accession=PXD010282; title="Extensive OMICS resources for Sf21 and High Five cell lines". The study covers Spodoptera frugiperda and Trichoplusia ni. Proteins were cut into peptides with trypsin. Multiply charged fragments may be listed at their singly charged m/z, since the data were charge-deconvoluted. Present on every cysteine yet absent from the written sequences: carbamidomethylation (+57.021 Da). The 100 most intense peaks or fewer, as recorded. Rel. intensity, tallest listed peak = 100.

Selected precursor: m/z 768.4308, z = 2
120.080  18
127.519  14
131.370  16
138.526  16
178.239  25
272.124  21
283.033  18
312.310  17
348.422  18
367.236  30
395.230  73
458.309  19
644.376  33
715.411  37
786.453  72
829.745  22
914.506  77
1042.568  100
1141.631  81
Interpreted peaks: 458.309 (y4), 644.376 (y6 +GE), 715.411 (y7 +A), 786.453 (y8 +A), 914.506 (y9 +Q), 1042.568 (y10 +Q), 1141.631 (y11 +V), 395.230 (b4), 367.236 (a4)
Assignment: [Gln->pyro-Glu]-QALVVQQAAGELAVR (prob. 99%)
Elemental formula: C67H114N20O21
Monoisotopic mass: 1534.8467 Da
Bonds covered: 7 of 14
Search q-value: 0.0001
Protein: Regulator of MON1-CCZ1 complex (LOC113497857, A0A7E5VYK7)
Location: 478-492
Observed mass: 1534.847 Da
Order not fixed by the main ion series: Q1-V4, G10-E11, L12-R15